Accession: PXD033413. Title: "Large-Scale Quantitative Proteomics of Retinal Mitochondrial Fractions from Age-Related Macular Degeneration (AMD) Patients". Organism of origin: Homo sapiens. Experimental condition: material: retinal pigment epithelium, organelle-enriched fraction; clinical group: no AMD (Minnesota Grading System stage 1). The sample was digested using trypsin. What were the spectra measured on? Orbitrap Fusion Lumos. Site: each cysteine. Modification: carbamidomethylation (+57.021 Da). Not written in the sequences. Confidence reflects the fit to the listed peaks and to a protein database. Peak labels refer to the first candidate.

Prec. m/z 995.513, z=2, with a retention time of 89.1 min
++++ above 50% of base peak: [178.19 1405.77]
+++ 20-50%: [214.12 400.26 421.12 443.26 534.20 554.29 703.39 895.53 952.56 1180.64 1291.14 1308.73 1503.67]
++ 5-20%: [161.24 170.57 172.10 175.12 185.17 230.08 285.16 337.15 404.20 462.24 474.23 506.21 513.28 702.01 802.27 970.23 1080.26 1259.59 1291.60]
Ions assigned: 443.26 (y4+), 895.53 (y8+), 952.56 (y9+), 1180.64 (y11+), 1308.73 (y13+), 1405.77 (y14+), 703.39 (y14++), 214.12 (b2+), 285.16 (b3+), 554.29 (y5-H2O+)
Best match: VNAGDQPGADLGPLIT[Formyl]PQAK [weak, 40%]